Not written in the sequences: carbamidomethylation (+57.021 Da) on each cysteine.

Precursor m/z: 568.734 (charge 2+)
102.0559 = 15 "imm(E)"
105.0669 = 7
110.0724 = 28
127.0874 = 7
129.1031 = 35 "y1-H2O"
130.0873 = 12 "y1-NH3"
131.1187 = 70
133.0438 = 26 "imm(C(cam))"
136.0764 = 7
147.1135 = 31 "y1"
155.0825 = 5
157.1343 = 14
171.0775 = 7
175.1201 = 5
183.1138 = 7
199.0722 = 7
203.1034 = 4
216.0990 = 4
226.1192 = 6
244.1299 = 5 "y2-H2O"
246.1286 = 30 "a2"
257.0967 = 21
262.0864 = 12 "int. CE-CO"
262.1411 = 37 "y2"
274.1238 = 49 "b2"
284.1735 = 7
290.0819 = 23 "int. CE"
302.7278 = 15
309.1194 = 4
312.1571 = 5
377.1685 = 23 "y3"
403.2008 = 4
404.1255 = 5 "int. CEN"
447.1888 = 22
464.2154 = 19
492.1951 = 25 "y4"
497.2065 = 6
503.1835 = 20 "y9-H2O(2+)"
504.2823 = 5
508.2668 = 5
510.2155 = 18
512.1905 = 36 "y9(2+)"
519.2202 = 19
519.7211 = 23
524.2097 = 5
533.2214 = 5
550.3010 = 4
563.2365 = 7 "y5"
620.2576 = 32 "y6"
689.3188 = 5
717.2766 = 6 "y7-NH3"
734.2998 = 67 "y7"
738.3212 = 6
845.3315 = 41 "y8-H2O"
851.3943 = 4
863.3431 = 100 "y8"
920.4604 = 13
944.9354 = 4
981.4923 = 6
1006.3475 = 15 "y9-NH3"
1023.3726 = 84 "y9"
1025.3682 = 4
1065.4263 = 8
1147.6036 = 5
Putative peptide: ICENGADDDK (near certain, 99%)
Chemical formula: C43H69N13O21S; Calculated monoisotopic mass: 1135.4452 Da; Explained intensity: 64%; Source protein: Uncharacterized protein C6orf132 (C6orf132, Q5T0Z8); Position in protein: 600-609; Organism: Homo sapiens; Precursor neutral mass: 1135.453 Da; Residues whose order the peaks leave open: none

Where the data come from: The sample derives from Homo sapiens. Experimental condition: material: saliva; clinical group: healthy. The digesting enzyme was trypsin. Spectra were acquired by HCD fragmentation.